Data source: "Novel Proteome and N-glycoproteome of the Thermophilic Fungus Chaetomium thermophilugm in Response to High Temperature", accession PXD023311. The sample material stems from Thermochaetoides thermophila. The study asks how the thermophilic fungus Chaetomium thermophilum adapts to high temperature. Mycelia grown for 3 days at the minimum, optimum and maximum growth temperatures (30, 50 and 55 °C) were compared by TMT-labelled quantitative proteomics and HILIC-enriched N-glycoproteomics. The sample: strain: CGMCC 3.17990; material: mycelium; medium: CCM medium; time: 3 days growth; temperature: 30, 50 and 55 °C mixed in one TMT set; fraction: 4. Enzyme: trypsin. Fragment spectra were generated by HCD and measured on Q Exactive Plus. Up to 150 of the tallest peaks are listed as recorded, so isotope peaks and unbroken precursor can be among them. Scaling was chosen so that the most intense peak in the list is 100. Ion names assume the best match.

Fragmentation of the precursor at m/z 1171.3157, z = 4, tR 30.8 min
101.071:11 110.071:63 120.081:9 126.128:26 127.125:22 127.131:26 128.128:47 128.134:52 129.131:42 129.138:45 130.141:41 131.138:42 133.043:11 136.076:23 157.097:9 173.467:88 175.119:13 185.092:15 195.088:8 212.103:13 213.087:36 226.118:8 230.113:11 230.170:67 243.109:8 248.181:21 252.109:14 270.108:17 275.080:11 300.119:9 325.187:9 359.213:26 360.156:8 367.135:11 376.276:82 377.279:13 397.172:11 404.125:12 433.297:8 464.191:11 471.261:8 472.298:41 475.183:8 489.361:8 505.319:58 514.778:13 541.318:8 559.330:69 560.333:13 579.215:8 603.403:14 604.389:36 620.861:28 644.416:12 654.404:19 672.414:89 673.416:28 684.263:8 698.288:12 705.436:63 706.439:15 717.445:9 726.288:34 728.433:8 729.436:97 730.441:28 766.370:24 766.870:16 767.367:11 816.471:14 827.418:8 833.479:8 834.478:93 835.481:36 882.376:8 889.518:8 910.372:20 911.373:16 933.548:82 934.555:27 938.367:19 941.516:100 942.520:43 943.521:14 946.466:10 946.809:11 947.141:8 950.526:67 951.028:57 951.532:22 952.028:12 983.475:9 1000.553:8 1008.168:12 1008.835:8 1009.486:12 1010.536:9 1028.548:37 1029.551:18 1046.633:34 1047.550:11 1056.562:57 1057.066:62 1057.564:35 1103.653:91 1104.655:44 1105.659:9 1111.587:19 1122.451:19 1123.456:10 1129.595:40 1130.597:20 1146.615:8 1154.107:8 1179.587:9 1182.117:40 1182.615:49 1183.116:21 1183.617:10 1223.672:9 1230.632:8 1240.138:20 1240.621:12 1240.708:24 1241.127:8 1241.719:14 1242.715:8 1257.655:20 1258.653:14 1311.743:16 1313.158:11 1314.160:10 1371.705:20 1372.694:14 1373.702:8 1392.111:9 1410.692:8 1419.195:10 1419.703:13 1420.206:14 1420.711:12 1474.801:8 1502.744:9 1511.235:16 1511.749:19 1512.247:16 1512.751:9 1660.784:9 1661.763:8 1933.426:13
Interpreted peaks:
  101.07 imm. Q
  110.07 imm. H
  120.08 imm. F
  126.13 reporter ion
  127.13 reporter ion
  127.13 reporter ion
  128.13 reporter ion
  128.13 reporter ion
  129.13 reporter ion
  129.14 reporter ion
  130.14 reporter ion
  131.14 reporter ion
  133.04 imm. C(cam)
  136.08 imm. Y
  157.10 int PS-CO
  185.09 int PS
  195.09 int GH
  212.10 int PN
  213.09 int PD
  230.11 int TQ
  230.17 tag ion
  243.11 int QN
  252.11 int GGH
  270.11 int GPD
  275.08 int NC(+57.02)
  300.12 int PDS
  325.19 int PNL
  359.21 b1
  360.16 int PDF
  367.14 int N(+0.98)GGH
  376.28 y1
  377.28 y1 M+1
  397.17 int PSPD
  404.13 int NC(+57.02)E
  472.30 b2
  475.18 int PDFN(+0.98)
  505.32 y2
  541.32 b3-H2O
  559.33 b3
  560.33 b3 M+1
  604.39 y3
  620.86 y9^2
  644.42 a4
  654.40 b4-H2O
  672.41 b4
  673.42 b4 M+1
  705.44 y4
  706.44 y4 M+1
  729.44 b5
  730.44 b5 M+1
  816.47 y5-H2O
  834.48 y5
  835.48 y5 M+1
  933.55 y6
  934.56 y6 M+1
  941.52 b7
  942.52 b7 M+1
  943.52 b7 M+2
  946.47 y24^3
  946.81 y24^3 M+1
  947.14 y24^3 M+2
  950.53 y15^2
  951.03 y15^2 M+1
  951.53 y15^2 M+2
  952.03 y15^2 M+3
  1000.55 a8
  1010.54 b8-H2O
  1028.55 b8
  1029.55 b8 M+1
  1046.63 y7
  1047.55 y17-H2O^2
  1056.56 y17^2
  1057.07 y17^2 M+1
  1057.56 y17^2 M+2
  1103.65 y8
  1104.66 y8 M+1
  1105.66 y8 M+2
  1111.59 b9-H2O
  1129.60 b9
  1130.60 b9 M+1
  1182.12 y20^2
  1182.62 y20^2 M+1
  1183.12 y20^2 M+2
  1183.62 y20^2 M+3
  1230.63 y21-H2O^2
  1240.62 b10-NH3
  1240.71 y9
  1241.72 y9 M+1
  1242.72 y9 M+2
  1257.66 b10
  1258.65 b10 M+1
  1311.74 y10
  1313.16 y22^2
  1371.71 b11
  1410.69 y24-NH3^2
  1419.20 y24^2
  1419.70 y24^2 M+1
  1420.21 y24^2 M+2
  1420.71 y24^2 M+3
  1474.80 y11
  1502.74 y26-NH3^2
  1511.24 y26^2
  1511.75 y26^2 M+1
  1512.25 y26^2 M+2
  1512.75 y26^2 M+3
  1660.78 b13
Hits:
1) (+229.16)-ELSLGPDSTQNC(+57.02)EPSPDFN(+0.98)GGHPDPNLTYAHGLVETVEK(+229.16) selected as M+1 (very likely, 85%)
2) anything else (long shot, 15%)
Molecular formula: C197[13C]8H312N50[15N]2O71S; Bond coverage: 27 of 38; From protein: Phosphoglucomutase (CTHT_0010310, G0S0K2); Species: Chaetomium thermophilum; Order not fixed by the main ion series: P6-D7, C12-E13, P14-S15, P16-D17, F18-N19, G20-H22, P23-D24, P25-T28